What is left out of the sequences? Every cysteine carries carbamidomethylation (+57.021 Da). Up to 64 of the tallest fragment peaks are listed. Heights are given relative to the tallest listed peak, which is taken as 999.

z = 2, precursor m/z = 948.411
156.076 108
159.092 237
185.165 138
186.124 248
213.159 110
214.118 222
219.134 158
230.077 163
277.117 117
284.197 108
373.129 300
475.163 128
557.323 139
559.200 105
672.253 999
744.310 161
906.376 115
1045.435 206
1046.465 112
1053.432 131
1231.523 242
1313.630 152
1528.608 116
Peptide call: NVTEEDLEDWLDSMIS
How sure: fairly confident
Modified residues: none
Elemental formula: C80H122N18O33S
Calculated mass: 1894.8142 Da
Backbone bonds with an ion: 4 of 15
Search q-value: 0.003
Residues whose order the peaks leave open: N1-V2, T3-D9, L11-M14, I15-S16
Peak annotations: 186.124 a2 | 1231.523 b10 | 159.092 W immonium | 214.118 b2 | 1045.435 b9 | 219.134 y2

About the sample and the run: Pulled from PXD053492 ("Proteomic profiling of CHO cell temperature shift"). Organism of origin: Cricetulus griseus. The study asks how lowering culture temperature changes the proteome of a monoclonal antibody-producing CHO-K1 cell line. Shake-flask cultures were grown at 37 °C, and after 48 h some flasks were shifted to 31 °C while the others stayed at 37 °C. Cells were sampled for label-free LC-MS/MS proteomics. Recorded for this sample: strain: CHO-K1 (monoclonal antibody producing); material: cells; medium: SFM-II; treatment: 37 °C (no shift). Digested with trypsin. Note that the data were acquired on Orbitrap Eclipse with HCD fragmentation.